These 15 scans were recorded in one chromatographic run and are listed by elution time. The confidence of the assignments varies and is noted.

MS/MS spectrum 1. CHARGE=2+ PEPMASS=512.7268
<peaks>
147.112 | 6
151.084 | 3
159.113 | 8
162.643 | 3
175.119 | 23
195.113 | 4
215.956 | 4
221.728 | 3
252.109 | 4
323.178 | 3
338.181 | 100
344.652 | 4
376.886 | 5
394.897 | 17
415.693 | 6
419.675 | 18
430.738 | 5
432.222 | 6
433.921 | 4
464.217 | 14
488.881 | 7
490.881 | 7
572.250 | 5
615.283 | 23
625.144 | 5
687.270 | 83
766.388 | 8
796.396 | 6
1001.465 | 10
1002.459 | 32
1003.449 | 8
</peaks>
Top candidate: SVPHEDYR with a sodium ion in place of a proton (+21.982 Da); the site is not settled (90%)
Ion assignments: 338.181 (y2), 687.270 (b6), 175.119 (y1), 419.675 (y6^2+), 159.113 (a2), 572.250 (b5)

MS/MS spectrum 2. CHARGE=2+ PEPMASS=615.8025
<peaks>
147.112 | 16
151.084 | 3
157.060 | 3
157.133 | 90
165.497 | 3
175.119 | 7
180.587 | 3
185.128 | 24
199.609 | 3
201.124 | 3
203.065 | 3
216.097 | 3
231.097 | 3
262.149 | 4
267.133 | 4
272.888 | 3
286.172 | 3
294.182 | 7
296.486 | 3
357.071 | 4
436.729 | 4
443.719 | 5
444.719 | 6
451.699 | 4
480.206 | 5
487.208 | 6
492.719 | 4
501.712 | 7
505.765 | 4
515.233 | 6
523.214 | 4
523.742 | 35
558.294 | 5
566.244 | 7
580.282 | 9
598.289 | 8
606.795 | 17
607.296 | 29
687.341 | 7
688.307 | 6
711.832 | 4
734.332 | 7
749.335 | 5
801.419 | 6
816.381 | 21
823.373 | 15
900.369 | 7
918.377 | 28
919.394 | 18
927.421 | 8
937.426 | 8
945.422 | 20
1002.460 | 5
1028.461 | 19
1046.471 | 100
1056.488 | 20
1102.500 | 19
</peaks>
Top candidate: AITEEEKNFK plus a sodium ion in place of a proton (+21.982 Da), site not determined (90%)
Ion assignments: 1046.471 (y8), 157.133 (a2), 523.742 (y8^2+), 607.296 (precursor-NH3^2+), 185.128 (b2), 816.381 (y6), 945.422 (y7), 1028.461 (y8-H2O), 606.795 (precursor-H2O^2+), 147.112 (y1), 823.373 (b7), 580.282 (y9^2+), 937.426 (b8), 927.421 (y7-H2O), 294.182 (y2), 687.341 (y5), 515.233 (y8-NH3^2+), 523.214 (internal EE(na)KN), 286.172 (b3), 231.097 (internal TE)

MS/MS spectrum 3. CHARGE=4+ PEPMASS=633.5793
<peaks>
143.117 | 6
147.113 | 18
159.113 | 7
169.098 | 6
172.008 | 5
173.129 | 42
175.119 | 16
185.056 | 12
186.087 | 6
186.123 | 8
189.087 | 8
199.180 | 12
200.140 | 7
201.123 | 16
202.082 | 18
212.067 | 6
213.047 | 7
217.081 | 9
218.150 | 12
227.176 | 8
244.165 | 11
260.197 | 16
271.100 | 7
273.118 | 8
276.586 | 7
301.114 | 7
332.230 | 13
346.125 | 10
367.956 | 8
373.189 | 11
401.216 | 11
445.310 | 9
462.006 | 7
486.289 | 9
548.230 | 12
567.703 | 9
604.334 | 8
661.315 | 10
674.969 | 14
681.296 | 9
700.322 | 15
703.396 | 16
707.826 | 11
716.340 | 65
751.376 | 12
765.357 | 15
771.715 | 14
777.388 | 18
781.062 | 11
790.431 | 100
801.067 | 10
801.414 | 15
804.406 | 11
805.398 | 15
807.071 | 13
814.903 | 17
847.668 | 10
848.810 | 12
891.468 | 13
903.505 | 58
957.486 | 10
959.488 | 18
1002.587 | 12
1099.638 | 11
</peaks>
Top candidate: LSNADIHGVHSENGPVLSEELGKK at M+1 (85%)
PTMs: none; Calculated monoisotopic mass: 2529.2823 Da; Explained intensity: 53%
Ion assignments: 790.431 (y7), 716.340 (b14^2+), 903.505 (y8), 173.129 (a2), 202.082 (internal SN), 147.113 (y1), 777.388 (y22^3+), 201.123 (b2), 703.396 (y6), 805.398 (b16-H2O^2+), 332.230 (y3), 751.376 (b7), 1002.587 (y9), 1099.638 (y10), 707.826 (b14-NH3^2+), 346.125 (internal SEE), 217.081 (internal SE), 445.310 (y4), 273.118 (internal SNA), 189.087 (internal SE-CO), 186.123 (internal GK), 301.114 (internal NAD), 186.087 (internal NA)

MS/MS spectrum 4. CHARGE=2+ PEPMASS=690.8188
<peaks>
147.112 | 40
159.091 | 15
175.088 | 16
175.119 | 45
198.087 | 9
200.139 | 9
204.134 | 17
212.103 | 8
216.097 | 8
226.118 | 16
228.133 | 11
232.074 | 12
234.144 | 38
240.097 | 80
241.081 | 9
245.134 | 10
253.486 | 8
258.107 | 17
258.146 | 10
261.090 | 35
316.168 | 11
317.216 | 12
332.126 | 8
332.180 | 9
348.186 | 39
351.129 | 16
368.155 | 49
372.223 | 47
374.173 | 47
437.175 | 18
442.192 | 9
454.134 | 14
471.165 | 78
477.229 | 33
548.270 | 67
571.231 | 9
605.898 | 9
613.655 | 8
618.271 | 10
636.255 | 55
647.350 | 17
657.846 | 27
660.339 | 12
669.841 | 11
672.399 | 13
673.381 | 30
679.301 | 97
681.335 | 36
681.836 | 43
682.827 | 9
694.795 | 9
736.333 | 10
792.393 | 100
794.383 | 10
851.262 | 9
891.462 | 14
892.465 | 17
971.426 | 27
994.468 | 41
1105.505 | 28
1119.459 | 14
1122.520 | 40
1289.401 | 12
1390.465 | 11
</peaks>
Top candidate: EQQCVIMAENSK at M+1 (99%)
PTMs: none; Calculated monoisotopic mass: 1378.6221 Da; Explained intensity: 52%
Ion assignments: 792.393 (y7), 679.301 (y6), 240.097 (b2-H2O), 471.165 (b4-H2O), 548.270 (y5), 368.155 (b3-H2O), 994.468 (y9), 147.112 (y1), 1122.520 (y10), 348.186 (y3), 234.144 (y2), 477.229 (y4), 1105.505 (y10-NH3), 258.107 (b2), 892.465 (y8 13C), 891.462 (y8), 232.074 (internal QC), 316.168 (internal CVI), 245.134 (internal IM), 241.081 (b2-NH3), 332.126 (internal MAE)

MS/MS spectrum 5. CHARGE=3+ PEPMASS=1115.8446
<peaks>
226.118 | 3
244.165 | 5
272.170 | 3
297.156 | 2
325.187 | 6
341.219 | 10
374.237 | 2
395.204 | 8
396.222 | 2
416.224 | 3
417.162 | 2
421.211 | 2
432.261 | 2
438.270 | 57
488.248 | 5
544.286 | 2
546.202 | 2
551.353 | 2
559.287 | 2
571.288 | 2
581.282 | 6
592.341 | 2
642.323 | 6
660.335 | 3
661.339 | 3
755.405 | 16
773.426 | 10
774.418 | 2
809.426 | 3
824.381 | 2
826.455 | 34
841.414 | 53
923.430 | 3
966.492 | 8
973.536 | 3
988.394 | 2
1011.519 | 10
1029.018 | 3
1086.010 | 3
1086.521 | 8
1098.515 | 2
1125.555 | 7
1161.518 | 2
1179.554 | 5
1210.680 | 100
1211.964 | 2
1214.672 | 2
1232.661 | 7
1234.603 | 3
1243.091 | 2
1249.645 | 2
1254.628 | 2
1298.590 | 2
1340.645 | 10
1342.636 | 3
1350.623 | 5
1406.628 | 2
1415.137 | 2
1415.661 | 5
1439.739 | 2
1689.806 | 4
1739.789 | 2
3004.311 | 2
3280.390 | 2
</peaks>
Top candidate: VSEEAESQQWDTSKGDQVSQNGLPAEQGSPR at M+1 (75%); or VSEEAESQQWDTSKGDQ(deam)VSQNGLPAEQGSPR (5%)
Ion assignments, taking the likeliest candidate: 841.414 (y8), 1011.519 (y10), 1340.645 (y13), 1086.521 (y21^2+ 13C), 1125.555 (y11), 1350.623 (y25^2+), 416.224 (y4), 1086.010 (y21^2+), 272.170 (y2), 544.286 (y5), 421.211 (y8^2+), 417.162 (internal SEEA), 1439.739 (y14), 1298.590 (y24-NH3^2+), 1415.137 (y26^2+), 1243.091 (y23^2+), 1406.628 (y26-NH3^2+), 824.381 (y8-NH3)

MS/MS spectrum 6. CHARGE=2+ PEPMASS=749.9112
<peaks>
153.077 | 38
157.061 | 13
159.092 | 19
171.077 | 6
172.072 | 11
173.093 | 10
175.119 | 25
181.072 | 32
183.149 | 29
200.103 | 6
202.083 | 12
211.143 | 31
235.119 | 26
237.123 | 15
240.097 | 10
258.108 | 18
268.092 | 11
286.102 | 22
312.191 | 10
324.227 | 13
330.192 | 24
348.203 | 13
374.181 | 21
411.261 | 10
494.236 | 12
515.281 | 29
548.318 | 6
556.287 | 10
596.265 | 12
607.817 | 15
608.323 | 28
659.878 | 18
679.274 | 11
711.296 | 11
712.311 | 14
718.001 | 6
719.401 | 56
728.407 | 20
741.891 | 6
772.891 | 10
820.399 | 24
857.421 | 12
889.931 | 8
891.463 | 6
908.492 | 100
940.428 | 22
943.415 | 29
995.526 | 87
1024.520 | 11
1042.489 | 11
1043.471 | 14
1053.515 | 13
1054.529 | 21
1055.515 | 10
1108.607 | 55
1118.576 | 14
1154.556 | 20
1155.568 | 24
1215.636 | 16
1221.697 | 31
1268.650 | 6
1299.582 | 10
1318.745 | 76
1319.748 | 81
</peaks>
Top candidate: (carb)-HPLLSPGGPQSPLR (40%)
Ion assignments: 908.492 (y9), 995.526 (y10), 1319.748 (y13 13C), 1318.745 (y13), 1108.607 (y11), 153.077 (a1), 181.072 (b1), 1221.697 (y12), 175.119 (y1), 659.878 (y13^2+), 324.227 (internal PLL), 411.261 (internal PLLS), 891.463 (y9-NH3)

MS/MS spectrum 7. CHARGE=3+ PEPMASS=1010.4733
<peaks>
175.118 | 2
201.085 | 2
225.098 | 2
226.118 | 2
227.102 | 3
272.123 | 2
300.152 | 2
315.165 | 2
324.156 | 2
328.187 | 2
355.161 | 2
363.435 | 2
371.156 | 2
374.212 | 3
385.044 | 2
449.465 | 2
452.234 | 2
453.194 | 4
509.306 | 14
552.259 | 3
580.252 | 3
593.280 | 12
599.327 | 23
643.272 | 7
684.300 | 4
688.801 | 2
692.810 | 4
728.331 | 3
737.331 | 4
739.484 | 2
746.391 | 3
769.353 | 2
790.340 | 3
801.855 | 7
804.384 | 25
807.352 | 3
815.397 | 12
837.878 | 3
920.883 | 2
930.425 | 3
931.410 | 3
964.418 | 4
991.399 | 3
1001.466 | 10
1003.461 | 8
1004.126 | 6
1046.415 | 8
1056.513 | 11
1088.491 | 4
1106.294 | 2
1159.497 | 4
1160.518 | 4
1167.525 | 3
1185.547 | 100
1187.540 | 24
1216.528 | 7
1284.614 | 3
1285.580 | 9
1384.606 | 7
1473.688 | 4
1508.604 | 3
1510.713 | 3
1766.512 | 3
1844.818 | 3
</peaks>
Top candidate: SHFQSDTQDLGSVAEAAVPSADSEPGAAQR at M+1 (99%)
PTMs: none; Calculated monoisotopic mass: 3027.3806 Da; Explained intensity: 61%
Ion assignments: 1185.547 (y12), 599.327 (y6), 593.280 (y12^2+), 815.397 (y8), 1001.466 (y10), 1046.415 (b9), 643.272 (b12-H2O^2+), 1216.528 (b11), 801.855 (b15^2+), 1384.606 (b13-H2O), 1004.126 (precursor-H2O^3+), 737.331 (b14^2+), 1159.497 (b10), 1088.491 (y11), 692.810 (b13-H2O^2+), 930.425 (y9), 1284.614 (y13), 1167.525 (y12-H2O), 728.331 (b14-H2O^2+), 227.102 (internal EP), 374.212 (y3), 580.252 (b10^2+), 371.156 (internal PSAD), 300.152 (internal VAE), 272.123 (internal AEA), 355.161 (internal EPGA), 201.085 (internal AE), 226.118 (internal PGA), 225.098 (b2), 315.165 (internal GSVA), 175.118 (y1)

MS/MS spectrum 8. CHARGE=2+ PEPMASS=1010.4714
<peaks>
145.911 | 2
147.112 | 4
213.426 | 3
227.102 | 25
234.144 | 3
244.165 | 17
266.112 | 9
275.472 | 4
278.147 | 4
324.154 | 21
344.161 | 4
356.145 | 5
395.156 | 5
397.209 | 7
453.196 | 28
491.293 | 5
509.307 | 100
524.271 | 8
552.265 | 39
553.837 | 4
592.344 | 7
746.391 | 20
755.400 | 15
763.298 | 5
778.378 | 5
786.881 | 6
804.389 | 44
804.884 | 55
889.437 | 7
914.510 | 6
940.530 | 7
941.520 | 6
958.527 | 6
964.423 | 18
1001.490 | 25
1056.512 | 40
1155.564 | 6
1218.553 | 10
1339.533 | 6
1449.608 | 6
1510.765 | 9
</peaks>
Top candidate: EGPEPPEEVPAPTT(ph)PPAPK (85%); or EGPEPPEEVPAPT(ph)TPPAPK (5%)
PTMs: phosphorylation on T14; Calculated monoisotopic mass: 2018.9238 Da; Explained intensity: 74%
Ion assignments, taking the likeliest candidate: 509.307 (y5), 804.884 (y15^2+ 13C), 804.389 (y15^2+), 1056.512 (y10), 552.265 (internal PPEEV), 453.196 (internal EPPE), 227.102 (internal PE), 324.154 (internal PEP), 964.423 (b9), 244.165 (y2), 755.400 (y15-H3PO4^2+), 266.112 (b3-H2O), 592.344 (y6-H3PO4), 397.209 (internal EVPA), 1155.564 (y11), 958.527 (y10-H3PO4), 395.156 (b4-H2O), 356.145 (internal PEE), 147.112 (y1)

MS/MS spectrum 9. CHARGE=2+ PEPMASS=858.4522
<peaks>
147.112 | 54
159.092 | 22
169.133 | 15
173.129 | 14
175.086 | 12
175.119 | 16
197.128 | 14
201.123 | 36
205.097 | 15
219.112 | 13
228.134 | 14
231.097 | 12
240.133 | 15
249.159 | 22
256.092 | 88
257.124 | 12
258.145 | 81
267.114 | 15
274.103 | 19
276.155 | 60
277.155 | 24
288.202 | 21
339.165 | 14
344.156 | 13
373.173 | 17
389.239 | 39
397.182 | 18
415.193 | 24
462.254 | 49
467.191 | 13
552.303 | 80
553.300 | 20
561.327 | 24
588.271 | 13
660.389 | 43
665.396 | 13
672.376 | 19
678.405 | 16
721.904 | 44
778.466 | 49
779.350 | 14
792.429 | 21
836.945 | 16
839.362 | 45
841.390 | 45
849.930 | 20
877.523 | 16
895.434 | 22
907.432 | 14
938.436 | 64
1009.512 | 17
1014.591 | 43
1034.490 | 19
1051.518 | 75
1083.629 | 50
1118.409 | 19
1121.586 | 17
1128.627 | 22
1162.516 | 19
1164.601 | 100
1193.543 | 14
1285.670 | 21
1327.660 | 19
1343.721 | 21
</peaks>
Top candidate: (carb)-TEVNTNHVLIYIEK (85%)
PTMs: carbamylation on the N-terminus; Calculated monoisotopic mass: 1714.8890 Da; Explained intensity: 58%
Ion assignments: 1164.601 (b10), 256.092 (b2-H2O), 258.145 (y2-H2O), 552.303 (y4), 1051.518 (b9), 938.436 (b8), 276.155 (y2), 147.112 (y1), 778.466 (y6), 839.362 (b7), 721.904 (y12^2+), 1014.591 (y8), 389.239 (y3), 277.155 (internal IY), 1128.627 (y9), 249.159 (internal IY-CO), 1343.721 (y11), 849.930 (precursor-NH3^2+), 274.103 (b2), 1034.490 (b9-NH3), 1327.660 (b11), 672.376 (y11^2+), 373.173 (b3), 877.523 (y7), 588.271 (b5), 665.396 (y5)

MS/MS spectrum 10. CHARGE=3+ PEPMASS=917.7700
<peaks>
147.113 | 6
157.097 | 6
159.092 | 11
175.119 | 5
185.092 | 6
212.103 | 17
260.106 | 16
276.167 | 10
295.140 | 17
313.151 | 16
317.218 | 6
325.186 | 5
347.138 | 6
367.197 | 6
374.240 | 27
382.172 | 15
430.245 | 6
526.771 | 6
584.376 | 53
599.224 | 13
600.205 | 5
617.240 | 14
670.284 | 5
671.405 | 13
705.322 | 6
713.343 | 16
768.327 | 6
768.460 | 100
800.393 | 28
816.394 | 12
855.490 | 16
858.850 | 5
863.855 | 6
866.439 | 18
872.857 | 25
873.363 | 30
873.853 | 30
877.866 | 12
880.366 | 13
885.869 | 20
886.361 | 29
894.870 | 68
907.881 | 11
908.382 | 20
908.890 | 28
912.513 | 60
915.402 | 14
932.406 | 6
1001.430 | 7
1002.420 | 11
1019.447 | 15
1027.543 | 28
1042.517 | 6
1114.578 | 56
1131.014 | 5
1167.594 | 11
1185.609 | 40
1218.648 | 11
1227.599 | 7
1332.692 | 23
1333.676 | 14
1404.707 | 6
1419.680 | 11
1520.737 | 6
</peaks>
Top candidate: MQSNSSPSISPNTSFASDGSPSPLGGLK at M+1 (99%)
PTMs: none; Calculated monoisotopic mass: 2749.2865 Da; Explained intensity: 49%
Ion assignments: 768.460 (y8), 912.513 (y10), 1114.578 (y12), 584.376 (y6), 1185.609 (y13), 1027.543 (y11), 374.240 (y4), 212.103 (internal PN), 295.140 (internal PNT-H2O), 260.106 (b2), 313.151 (internal PNT), 855.490 (y9), 1019.447 (b10), 617.240 (b6-H2O), 671.405 (y7), 1002.420 (b10-NH3), 1167.594 (y13-H2O), 1001.430 (b10-H2O), 932.406 (b9), 185.092 (internal SP), 147.113 (y1), 347.138 (b3), 317.218 (y3), 157.097 (internal SP-CO), 325.186 (internal PLGG)

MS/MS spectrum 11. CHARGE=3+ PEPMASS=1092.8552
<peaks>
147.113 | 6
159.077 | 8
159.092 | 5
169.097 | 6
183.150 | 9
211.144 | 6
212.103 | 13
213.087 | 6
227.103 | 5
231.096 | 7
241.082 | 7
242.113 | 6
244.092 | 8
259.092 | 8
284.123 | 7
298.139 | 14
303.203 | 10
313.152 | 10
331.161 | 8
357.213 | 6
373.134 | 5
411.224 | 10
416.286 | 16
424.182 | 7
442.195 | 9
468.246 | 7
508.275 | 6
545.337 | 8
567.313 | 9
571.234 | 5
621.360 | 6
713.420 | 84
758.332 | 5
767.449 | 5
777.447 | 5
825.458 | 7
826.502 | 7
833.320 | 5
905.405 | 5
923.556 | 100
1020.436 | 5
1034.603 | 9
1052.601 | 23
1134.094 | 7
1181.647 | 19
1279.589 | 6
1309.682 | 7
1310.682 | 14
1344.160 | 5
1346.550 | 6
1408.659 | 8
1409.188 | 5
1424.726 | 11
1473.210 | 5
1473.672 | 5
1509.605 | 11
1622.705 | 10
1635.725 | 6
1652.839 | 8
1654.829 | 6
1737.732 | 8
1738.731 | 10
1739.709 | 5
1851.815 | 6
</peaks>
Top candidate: ASATEEEDFTQHYIDLNEEEPLPAELGVK at M+2 (99%)
PTMs: none; Calculated monoisotopic mass: 3273.5201 Da; Explained intensity: 78%
Ion assignments: 923.556 (y9), 713.420 (y7), 1052.601 (y10), 1181.647 (y11), 416.286 (y4), 298.139 (internal PAE), 1310.682 (y12), 212.103 (b3-H2O), 1424.726 (y13), 1509.605 (b13), 303.203 (y3), 411.224 (internal LPAE), 1738.731 (b15 13C), 1622.705 (b14), 313.152 (b4-H2O), 567.313 (internal PAELGV), 442.195 (b5-H2O), 183.150 (internal PL-CO), 1652.839 (y15), 259.092 (internal EE), 244.092 (internal NE), 1737.732 (b15), 331.161 (b4), 159.077 (b2), 241.082 (internal EE-H2O), 468.246 (internal PAELG), 826.502 (y8), 231.096 (internal TE), 213.087 (internal TE-H2O), 357.213 (y7^2+), 211.144 (internal PL), 147.113 (y1), 508.275 (internal PLPAE), 1346.550 (b12), 169.097 (internal PA), 621.360 (internal PLPAEL), 571.234 (b6-H2O), 373.134 (internal NEE), 833.320 (b8), 227.103 (internal EP)

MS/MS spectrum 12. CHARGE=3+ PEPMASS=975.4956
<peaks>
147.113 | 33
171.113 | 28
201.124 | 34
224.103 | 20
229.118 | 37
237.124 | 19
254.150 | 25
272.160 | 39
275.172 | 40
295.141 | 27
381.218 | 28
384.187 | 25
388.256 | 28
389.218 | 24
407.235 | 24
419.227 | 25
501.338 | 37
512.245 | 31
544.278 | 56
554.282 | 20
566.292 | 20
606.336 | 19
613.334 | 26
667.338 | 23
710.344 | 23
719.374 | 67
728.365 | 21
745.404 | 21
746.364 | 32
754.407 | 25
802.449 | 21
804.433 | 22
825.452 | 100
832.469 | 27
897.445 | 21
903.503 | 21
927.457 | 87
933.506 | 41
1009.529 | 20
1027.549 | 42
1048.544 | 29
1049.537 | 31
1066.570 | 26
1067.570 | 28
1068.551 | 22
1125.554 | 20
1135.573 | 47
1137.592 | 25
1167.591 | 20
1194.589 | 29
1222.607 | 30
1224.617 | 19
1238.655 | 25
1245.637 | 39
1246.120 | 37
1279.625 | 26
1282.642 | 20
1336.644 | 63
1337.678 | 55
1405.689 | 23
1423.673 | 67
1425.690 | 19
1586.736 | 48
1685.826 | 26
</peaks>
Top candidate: IGTYTGPLQHGIVYSGGSSDTICDLLGAK at M+1 (90%)
PTMs: none; Calculated monoisotopic mass: 2922.4433 Da; Explained intensity: 44%
Ion assignments: 719.374 (y7), 1423.673 (y15), 1336.644 (y14), 1586.736 (y16), 1135.573 (y11), 933.506 (y9), 275.172 (y3), 272.160 (b3), 501.338 (y5), 229.118 (internal DL), 201.124 (y2-NH3), 147.113 (y1), 1222.607 (y12), 1048.544 (y10), 1194.589 (y24^2+), 388.256 (y4), 171.113 (b2), 832.469 (y8), 1685.826 (y17), 1279.625 (y13), 254.150 (b3-H2O), 1238.655 (b12), 1405.689 (y28^2+), 1068.551 (b10), 554.282 (b11-H2O^2+), 1125.554 (b11)

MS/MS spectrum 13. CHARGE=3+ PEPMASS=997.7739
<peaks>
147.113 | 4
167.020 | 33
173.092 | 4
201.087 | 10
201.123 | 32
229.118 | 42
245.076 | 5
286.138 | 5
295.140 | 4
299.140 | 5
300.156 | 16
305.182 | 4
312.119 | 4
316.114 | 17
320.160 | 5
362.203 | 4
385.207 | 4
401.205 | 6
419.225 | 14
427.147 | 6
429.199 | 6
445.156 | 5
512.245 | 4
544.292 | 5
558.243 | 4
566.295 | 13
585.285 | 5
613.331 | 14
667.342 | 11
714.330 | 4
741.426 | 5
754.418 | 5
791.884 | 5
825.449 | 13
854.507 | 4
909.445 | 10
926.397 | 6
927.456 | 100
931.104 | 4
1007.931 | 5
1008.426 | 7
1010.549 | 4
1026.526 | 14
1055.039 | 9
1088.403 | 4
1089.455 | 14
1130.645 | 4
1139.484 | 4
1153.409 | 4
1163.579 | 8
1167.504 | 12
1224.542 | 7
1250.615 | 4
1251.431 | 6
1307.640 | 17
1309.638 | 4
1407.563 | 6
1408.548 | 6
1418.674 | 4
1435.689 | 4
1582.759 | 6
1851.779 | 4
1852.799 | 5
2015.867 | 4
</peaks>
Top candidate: VEAEDVGVYYCMQ(deam)QREYPYTFGGGTK (45%); or VEAEDVGVYYCMQQ(deam)REYPYTFGGGTK (40%)
Ion assignments, taking the likeliest candidate: 927.456 (y9), 229.118 (b2), 201.123 (a2), 316.114 (internal AED), 300.156 (b3), 419.225 (y5), 566.295 (y6), 667.342 (y7), 909.445 (y9-H2O), 201.087 (internal EA), 1224.542 (y21^2+), 401.205 (a4), 429.199 (b4), 445.156 (internal EAED), 320.160 (internal GVY), 245.076 (internal ED), 362.203 (y4), 173.092 (y4-NH3^2+), 147.113 (y1), 305.182 (y3)

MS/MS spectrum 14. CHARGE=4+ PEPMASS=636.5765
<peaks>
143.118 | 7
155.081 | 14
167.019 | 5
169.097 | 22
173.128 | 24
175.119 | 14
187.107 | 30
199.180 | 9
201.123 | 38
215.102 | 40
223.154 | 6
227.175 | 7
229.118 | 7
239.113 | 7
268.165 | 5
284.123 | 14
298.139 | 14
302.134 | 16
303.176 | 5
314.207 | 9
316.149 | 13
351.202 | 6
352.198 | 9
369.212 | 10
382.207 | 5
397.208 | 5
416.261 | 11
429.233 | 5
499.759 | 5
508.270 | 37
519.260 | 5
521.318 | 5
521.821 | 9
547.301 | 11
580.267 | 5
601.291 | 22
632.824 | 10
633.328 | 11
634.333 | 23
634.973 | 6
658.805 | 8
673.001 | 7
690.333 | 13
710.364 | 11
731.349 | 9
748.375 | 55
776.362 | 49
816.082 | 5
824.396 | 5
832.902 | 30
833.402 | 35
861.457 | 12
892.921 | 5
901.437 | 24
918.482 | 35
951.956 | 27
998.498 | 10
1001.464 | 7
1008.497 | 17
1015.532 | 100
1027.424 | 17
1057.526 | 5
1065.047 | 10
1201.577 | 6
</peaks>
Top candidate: VDSILLTHIGDDNLPGINSMLQR with a sodium ion in place of a proton (+21.982 Da); the site is not settled (90%)
Ion assignments: 1015.532 (y9), 748.375 (y6), 776.362 (y14^2+), 215.102 (b2), 201.123 (internal SI), 508.270 (y9^2+), 833.402 (b16-NH3^2+), 918.482 (y8), 832.902 (y15^2+), 187.107 (a2), 951.956 (y17^2+), 901.437 (y16^2+), 173.128 (internal SI-CO), 634.333 (y5), 601.291 (y16^3+), 1008.497 (y18^2+), 302.134 (b3), 175.119 (y1), 155.081 (internal PG), 298.139 (internal DSI-H2O), 284.123 (b3-H2O), 690.333 (y12^2+), 316.149 (internal DSI), 861.457 (y7), 710.364 (y19^3+), 416.261 (y3), 547.301 (y4), 1065.047 (y19^2+), 998.498 (y9-NH3), 314.207 (internal SIL), 352.198 (internal LTH), 199.180 (internal IL-CO), 731.349 (y6-NH3), 227.175 (internal IL), 239.113 (internal TH), 634.973 (y17^3+), 382.207 (internal NLPG), 268.165 (internal LPG), 824.396 (y15-NH3^2+), 892.921 (y16-NH3^2+), 303.176 (y2), 429.233 (internal DSIL), 499.759 (y9-NH3^2+), 397.208 (b4-H2O)

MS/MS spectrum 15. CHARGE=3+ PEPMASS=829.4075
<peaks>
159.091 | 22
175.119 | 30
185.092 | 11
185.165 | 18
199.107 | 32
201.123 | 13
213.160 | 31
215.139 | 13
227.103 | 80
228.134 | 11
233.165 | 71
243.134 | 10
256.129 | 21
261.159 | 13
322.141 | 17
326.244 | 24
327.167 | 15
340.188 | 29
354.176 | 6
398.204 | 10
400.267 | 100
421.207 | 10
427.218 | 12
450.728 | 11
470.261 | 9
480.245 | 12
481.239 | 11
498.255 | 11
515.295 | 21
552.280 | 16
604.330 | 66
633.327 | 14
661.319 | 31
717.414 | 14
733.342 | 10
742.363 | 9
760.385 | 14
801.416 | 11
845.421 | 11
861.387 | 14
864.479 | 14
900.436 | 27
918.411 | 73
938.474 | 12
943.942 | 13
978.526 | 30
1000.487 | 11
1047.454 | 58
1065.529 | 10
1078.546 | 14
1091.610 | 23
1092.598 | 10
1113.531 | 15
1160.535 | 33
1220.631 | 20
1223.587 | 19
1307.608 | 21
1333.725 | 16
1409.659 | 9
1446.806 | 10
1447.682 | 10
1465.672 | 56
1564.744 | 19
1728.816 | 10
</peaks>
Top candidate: FIPEISAYVGTFLEGCQDDPKR at M+1 (99%)
PTMs: none; Calculated monoisotopic mass: 2484.1995 Da; Explained intensity: 44%
Ion assignments: 400.267 (y3), 918.411 (y8), 233.165 (a2), 1047.454 (y9), 1465.672 (y13), 1160.535 (y10), 661.319 (internal PEISAY), 175.119 (y1), 340.188 (internal IPE), 515.295 (y4), 1307.608 (y11), 1564.744 (y14), 322.141 (internal SAY), 861.387 (y7), 261.159 (b2), 427.218 (internal PEIS), 498.255 (internal PEISA), 733.342 (y13^2+), 421.207 (internal SAYV)

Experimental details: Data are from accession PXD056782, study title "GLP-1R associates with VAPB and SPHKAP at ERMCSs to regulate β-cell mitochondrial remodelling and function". Source organism: Rattus norvegicus. Protein digestion was performed with trypsin. Instrument: Q Exactive (fragmentation by HCD).